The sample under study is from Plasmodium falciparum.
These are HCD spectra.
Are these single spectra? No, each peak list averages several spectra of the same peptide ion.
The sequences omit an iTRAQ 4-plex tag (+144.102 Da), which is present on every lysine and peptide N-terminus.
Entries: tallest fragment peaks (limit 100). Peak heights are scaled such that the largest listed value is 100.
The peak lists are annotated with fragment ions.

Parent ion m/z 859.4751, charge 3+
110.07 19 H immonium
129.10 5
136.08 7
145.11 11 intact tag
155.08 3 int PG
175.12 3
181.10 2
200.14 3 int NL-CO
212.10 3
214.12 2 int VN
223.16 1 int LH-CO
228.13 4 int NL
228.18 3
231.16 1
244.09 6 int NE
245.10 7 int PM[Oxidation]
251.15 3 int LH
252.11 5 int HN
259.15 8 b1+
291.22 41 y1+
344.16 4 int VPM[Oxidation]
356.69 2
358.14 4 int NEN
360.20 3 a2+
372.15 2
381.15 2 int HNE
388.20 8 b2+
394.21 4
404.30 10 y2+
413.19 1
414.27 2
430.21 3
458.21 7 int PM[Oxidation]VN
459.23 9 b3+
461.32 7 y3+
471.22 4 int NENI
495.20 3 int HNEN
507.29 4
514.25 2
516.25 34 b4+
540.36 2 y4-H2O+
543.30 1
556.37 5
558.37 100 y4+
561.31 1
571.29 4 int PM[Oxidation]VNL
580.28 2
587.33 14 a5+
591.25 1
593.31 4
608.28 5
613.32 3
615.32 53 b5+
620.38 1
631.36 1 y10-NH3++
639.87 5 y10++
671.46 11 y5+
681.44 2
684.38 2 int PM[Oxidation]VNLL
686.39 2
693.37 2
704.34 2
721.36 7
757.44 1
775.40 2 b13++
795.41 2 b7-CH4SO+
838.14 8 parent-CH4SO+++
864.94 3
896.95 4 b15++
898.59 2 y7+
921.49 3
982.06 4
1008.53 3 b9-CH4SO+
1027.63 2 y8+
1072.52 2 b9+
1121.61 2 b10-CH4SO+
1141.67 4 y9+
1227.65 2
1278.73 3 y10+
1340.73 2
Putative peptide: NEAGVPM[Oxidation]VNLLHNENIIPGIK
Confidence: 99%
Molecular formula: C108[13C]6H190N30[15N]2O33S | Explained intensity: 81% | Cleavages seen: 16 of 20